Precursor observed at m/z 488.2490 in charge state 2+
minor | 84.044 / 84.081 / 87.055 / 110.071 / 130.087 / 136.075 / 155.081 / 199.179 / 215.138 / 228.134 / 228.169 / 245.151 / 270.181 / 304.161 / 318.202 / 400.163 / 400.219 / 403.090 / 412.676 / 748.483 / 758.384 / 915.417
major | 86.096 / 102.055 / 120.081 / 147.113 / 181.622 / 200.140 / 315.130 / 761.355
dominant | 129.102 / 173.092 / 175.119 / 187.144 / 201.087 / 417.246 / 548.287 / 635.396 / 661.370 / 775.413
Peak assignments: 175.12 is y1, 304.16 is y2, 417.25 is y3, 548.29 is y4, 661.37 is y5, 775.41 is y6, 201.09 is b2, 315.13 is b3, 400.22 is y3-NH3, 758.38 is y6-NH3, 173.09 is a2, 200.14 is NL-CO internal, 228.13 is NL internal, 84.04 is Imm-E-H2O, 86.10 is Imm-L/I, 87.06 is Imm-N, 102.06 is Imm-E
Shortlist:
  AENLMLER - 99%
Formula: C40H70N12O14S | Calculated monoisotopic mass: 974.4855 Da | Precursor neutral mass: 974.483 Da | Residues the ladder does not order: A1-E2

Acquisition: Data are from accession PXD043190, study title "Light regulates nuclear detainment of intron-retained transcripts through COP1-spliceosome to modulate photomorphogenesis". The origin of the sample is Arabidopsis thaliana. Conditions of this sample: genotype: DCS3 overexpression (HA tag); treatment: immunoprecipitation bait DCS3 (HA tag). The proteins were cleaved with trypsin. Fragmentation: HCD; instrument: Orbitrap Fusion.